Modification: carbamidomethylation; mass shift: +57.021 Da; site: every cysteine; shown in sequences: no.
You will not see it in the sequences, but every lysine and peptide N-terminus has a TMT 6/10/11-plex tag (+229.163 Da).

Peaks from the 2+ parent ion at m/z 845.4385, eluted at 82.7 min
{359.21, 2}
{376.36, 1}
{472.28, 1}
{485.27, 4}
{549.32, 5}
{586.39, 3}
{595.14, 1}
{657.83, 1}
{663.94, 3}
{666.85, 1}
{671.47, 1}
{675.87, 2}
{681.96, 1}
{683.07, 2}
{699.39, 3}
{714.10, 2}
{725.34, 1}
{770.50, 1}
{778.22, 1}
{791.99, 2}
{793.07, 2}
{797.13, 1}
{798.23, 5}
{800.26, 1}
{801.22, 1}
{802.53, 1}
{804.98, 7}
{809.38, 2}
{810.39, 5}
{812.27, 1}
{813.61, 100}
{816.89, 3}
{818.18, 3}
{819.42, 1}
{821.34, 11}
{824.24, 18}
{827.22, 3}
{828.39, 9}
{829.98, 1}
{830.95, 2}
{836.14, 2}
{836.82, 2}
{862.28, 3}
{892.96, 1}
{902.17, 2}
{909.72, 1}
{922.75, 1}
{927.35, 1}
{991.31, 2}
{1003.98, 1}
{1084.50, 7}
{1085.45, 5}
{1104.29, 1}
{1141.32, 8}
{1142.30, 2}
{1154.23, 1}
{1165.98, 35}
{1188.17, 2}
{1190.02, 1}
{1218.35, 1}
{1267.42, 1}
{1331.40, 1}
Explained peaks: 549.32 y4; 586.39 b3; 699.39 b4; 810.39 b5-H2O; 828.39 b5; 862.28 y7; 1141.32 b8; 1142.30 b8 M+1
Call: ELNIEPTDLM(ox)NR, probability 0.90
PTMs: oxidation on M10
Calculated monoisotopic mass: 1688.8606 Da
Precursor mass error: +1.1 ppm
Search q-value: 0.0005
Protein: cGMP-specific 3',5'-cyclic phosphodiesterase (PDE5A, O76074)
Location: 796-807
Taxon: Homo sapiens

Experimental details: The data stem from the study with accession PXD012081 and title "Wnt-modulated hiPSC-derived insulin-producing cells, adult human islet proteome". Sample species: Homo sapiens. Conditions of this sample: run type: fraction series; material: hiPSC-derived pancreatic endocrine cells and adult pancreatic islets (mixed in TMT pool); extract: basic pH reversed-phase peptide fraction. Cleaved with trypsin. MS/MS on Orbitrap Fusion, fragmentation by CID. Low-resolution MS/MS; allow 0.5 m/z on fragment masses.